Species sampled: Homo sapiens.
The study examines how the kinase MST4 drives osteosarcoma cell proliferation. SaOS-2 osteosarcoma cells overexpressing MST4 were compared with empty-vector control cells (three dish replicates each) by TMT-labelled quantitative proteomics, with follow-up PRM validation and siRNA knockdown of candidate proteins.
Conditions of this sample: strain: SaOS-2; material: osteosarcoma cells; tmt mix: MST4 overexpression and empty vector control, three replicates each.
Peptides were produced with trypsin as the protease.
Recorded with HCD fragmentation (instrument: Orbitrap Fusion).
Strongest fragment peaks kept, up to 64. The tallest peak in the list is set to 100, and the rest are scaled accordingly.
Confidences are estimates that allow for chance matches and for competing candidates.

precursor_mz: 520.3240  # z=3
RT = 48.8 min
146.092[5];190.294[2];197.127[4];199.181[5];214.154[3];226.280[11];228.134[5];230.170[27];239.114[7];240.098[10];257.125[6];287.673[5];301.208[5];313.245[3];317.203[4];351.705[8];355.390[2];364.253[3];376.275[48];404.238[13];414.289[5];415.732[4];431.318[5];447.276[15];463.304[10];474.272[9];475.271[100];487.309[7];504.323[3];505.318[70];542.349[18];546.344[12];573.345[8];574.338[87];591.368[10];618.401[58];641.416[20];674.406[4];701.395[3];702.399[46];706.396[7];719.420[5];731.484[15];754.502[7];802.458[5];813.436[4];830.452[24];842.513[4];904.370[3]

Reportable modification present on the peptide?
Yes. The peptide carries the following: a TMT 6/10/11-plex tag on the N-terminus and a TMT 6/10/11-plex tag on K10.

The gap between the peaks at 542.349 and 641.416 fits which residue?
The gap amounts to 99.067; the matching residue is valine (V) at residue mass 99.068.

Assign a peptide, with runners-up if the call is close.
* [TMT6plex]-ALQVLVDQSK[TMT6plex] | confident, 99%

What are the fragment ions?
376.275 [y1], 463.304 [y2], 591.368 [y3], 706.396 [y4], 573.345 [y8(2+)], 301.208 [b1], 414.289 [b2], 542.349 [b3], 641.416 [b4], 754.502 [b5], 574.338 [y3-17], 287.673 [y3-17(2+)], 230.170 [intact tag]

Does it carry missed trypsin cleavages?
None present.

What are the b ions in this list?
b1, b2, b3, b4 and b5.

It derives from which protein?
Vam6/Vps39-like protein (VPS39, Q96JC1), residues 518 to 527.